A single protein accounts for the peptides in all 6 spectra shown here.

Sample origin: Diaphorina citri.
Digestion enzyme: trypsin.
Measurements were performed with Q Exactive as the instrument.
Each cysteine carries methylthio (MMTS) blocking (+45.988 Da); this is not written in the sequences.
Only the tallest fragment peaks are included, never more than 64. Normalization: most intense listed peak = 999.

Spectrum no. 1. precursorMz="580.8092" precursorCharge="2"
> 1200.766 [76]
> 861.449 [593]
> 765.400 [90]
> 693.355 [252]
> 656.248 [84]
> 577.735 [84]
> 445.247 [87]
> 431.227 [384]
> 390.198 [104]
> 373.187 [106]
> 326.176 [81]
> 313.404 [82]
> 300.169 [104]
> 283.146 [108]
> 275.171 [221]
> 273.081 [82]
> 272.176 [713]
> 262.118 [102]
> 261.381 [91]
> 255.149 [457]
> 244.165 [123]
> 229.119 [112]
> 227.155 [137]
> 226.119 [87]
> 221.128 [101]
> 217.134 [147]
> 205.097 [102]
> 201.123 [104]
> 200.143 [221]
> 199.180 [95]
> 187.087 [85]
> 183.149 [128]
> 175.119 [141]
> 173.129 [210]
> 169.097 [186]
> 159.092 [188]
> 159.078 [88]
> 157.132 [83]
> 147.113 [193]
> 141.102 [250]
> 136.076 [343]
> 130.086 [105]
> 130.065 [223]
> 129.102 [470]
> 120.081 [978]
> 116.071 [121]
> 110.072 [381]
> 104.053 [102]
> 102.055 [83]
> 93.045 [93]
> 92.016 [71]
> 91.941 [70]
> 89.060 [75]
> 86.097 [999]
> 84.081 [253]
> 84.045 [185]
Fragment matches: y1 +K = 147.113; y3 +AG = 275.171; y4 +D = 390.198; y7 +GFV = 693.355; y9 +PA = 861.449; y9 2+ = 431.227; b2 +WL = 300.169; y1-H2O = 129.102; y1-NH3 = 130.086; a2 = 272.176; int(PA-CO) = 141.102; int(PA) = 169.097; int(GF) = 205.097; int(PAG) = 226.119; int(PAGF) = 373.187; imm(K-NH3) = 84.081; imm(L/I) = 86.097; imm(F) = 120.081; imm(W) = 159.092
Peptide call: WLPAGFVDAGK, 0.99

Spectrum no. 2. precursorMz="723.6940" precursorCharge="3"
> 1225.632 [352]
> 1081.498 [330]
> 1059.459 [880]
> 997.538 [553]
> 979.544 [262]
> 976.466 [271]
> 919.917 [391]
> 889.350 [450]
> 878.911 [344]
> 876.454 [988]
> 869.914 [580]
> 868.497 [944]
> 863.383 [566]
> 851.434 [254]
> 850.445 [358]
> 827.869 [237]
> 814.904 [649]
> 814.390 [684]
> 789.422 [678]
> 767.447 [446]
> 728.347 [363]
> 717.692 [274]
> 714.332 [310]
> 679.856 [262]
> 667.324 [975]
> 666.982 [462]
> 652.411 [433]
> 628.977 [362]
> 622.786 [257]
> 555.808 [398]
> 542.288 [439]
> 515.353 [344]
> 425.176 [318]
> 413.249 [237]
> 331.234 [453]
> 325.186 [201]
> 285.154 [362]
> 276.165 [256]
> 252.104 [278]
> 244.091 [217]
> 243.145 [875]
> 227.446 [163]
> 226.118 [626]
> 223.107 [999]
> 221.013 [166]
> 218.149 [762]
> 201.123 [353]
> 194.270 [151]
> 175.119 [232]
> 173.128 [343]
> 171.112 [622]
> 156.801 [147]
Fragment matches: y2 +AK = 218.149; y3 +I = 331.234; y5 +AI = 515.353; y6 +H = 652.411; y7 +D = 767.447; y8 +T = 868.497; y9 +E = 997.538; y10 2+ +L = 555.808; y11 +D = 1225.632; y15 2+ = 814.390; y16 2+ +E = 878.911; y17 3+ +K = 628.977; b2 +AV = 171.112; b3 +N = 285.154; b4 +K = 413.249; b5 +E = 542.288; b7 +GE = 728.347; b10 +SED = 1059.459; b15 2+ = 827.869; b16 2+ +A = 863.383; b17 2+ +I = 919.917; b18 2+ +I = 976.466; y2-NH3 = 201.123; y16-H2O 2+ = 869.914; p-H2O 3+ = 717.692; int(NK) = 243.145; int(TDHA) = 425.176
Peptide call: AVNKEGESEDLETDHAIIAK, 0.99

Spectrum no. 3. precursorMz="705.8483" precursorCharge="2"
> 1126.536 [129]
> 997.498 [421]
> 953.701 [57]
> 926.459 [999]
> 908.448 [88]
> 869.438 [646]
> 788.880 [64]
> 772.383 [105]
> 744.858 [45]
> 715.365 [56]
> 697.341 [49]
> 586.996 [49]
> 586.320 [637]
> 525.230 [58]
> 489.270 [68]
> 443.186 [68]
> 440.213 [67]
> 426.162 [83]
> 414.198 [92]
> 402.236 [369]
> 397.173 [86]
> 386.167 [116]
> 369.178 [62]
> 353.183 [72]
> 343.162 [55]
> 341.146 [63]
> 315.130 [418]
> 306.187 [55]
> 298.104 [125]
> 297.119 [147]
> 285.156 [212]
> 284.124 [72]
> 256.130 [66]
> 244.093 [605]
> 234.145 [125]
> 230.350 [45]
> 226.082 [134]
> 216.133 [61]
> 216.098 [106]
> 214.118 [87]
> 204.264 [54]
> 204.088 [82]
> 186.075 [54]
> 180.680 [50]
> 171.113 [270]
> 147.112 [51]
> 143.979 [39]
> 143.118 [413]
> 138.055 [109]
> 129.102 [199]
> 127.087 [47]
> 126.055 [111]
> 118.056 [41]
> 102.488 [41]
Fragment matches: y1 +K = 147.112; y2 +S = 234.145; y4 +PA = 402.236; y5 +S = 489.270; y6 +P = 586.320; y7 +E = 715.365; y8 +G = 772.383; y9 +P = 869.438; y10 +G = 926.459; y11 +A = 997.498; y12 +E = 1126.536; b2 +AV = 171.113; b3 +N = 285.156; b4 +E = 414.198; y1-H2O = 129.102; y2-H2O = 216.133; y10-H2O = 908.448; b4-NH3 = 397.173; b6-NH3 = 525.230; a2 = 143.118; p-NH3 2+ = 697.341; int(VN) = 214.118; int(NE-CO) = 216.098; int(NE-H2O) = 226.082; int(NE) = 244.093; int(SPA) = 256.130; int(PGE) = 284.124; int(NEA-H2O) = 297.119; int(NEA) = 315.130; int(GPGE) = 341.146; int(VNE) = 343.162; int(PSPA) = 353.183; int(PSPAS) = 440.213
Peptide call: AVNEAGPGEPSPASK, 0.99

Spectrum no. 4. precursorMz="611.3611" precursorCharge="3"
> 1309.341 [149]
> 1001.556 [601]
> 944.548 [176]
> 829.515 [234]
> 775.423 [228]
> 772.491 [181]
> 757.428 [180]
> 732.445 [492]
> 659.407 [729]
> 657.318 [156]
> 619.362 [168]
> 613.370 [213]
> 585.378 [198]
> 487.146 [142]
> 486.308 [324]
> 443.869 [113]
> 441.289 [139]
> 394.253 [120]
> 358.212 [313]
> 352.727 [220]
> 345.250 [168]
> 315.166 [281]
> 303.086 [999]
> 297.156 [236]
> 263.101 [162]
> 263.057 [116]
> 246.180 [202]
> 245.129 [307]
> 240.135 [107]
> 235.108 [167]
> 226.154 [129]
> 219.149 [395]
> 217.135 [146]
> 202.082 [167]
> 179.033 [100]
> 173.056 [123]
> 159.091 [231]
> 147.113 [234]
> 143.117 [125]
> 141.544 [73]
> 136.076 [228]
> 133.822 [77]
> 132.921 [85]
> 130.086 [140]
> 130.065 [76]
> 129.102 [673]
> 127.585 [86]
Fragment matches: y1 +K = 147.113; y2 +V = 246.180; y3 +V = 345.250; y6 +SNI = 659.407; y7 +L = 772.491; y8 +G = 829.515; y9 +D = 944.548; y10 +G = 1001.556; b5 = 619.362; b6 +I = 732.445; y1-H2O = 129.102; y1-NH3 = 130.086; b3-NH3 = 358.212; a2 = 219.149; int(LSN-H2O) = 297.156; int(LSN) = 315.166; int(KPFI) = 486.308
Peptide call: FVKPFIVGDGLSNIVVK, 0.99

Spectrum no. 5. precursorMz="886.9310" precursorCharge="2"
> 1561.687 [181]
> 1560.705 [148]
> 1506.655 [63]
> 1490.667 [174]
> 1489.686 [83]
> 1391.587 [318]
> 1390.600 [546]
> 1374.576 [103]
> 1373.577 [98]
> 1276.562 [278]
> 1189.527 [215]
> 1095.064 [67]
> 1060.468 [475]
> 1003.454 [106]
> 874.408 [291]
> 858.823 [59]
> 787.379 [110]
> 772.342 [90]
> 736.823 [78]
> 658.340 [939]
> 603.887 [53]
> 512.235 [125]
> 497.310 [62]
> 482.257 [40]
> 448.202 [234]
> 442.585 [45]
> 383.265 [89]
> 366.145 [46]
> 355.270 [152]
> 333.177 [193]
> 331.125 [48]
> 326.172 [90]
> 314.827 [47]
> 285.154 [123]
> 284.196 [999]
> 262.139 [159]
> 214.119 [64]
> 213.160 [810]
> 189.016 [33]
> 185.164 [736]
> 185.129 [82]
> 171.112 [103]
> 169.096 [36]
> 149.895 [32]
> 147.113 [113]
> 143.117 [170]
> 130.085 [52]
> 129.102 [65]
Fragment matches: y1 +K = 147.113; y2 +D = 262.139; y3 +A = 333.177; y4 +D = 448.202; y6 +PL = 658.340; y7 +E = 787.379; y8 +S = 874.408; y9 +E = 1003.454; y10 +G = 1060.468; y11 +E = 1189.527; y12 +S = 1276.562; y13 +N = 1390.600; y14 +V = 1489.686; y15 +A = 1560.705; b2 +VI = 213.160; b3 +A = 284.196; b4 +V = 383.265; b5 +N = 497.310; y1-H2O = 129.102; y1-NH3 = 130.085; y13-NH3 = 1373.577; y14-NH3 2+ = 736.823; y15-NH3 2+ = 772.342; a2 = 185.164; a4 = 355.270; int(AV-CO) = 143.117; int(AV) = 171.112; int(IA) = 185.129; int(VN) = 214.119; int(AVN) = 285.154; int(PLD) = 326.172; int(NSE) = 331.125; int(PLDAD) = 512.235; y13-NH3 isotope = 1374.576
Peptide call: VIAVNSEGESEPLDADK, 0.99

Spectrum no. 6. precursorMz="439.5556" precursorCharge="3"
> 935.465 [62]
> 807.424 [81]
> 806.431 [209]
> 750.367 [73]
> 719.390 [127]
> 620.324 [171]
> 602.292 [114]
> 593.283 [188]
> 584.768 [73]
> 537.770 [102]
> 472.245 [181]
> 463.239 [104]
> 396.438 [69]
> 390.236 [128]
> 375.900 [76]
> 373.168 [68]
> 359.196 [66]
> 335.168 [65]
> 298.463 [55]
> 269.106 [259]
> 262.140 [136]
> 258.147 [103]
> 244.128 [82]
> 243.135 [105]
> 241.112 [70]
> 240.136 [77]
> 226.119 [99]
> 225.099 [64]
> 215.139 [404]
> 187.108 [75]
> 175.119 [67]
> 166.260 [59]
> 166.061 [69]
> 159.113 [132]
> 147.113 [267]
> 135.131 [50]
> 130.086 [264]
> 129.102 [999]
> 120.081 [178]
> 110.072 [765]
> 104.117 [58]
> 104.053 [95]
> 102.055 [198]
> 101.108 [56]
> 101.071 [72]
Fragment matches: y1 +K = 147.113; y2 +D = 262.140; y3 +K = 390.236; y5 +TE = 620.324; y6 +V = 719.390; y7 +S = 806.431; y8 2+ +H = 472.245; y9 2+ +M = 537.770; y10 2+ +E = 602.292; b2 +LE = 243.135; y1-H2O = 129.102; y1-NH3 = 130.086; y2-H2O = 244.128; y3-NH3 2+ = 187.108; y8-H2O 2+ = 463.239; y10-H2O 2+ = 593.283; a2 = 215.139; int(HS) = 225.099; int(EK-H2O) = 240.136; int(MH-CO) = 241.112; int(EK) = 258.147; int(MH) = 269.106; int(TEK) = 359.196; imm(K) = 101.108; imm(E) = 102.055; imm(M) = 104.053; imm(H) = 110.072
Peptide call: LEMHSVTEKDK, 0.99

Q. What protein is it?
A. LOW QUALITY PROTEIN: twitchin-like (LOC103512392, A0A3Q0IZK0).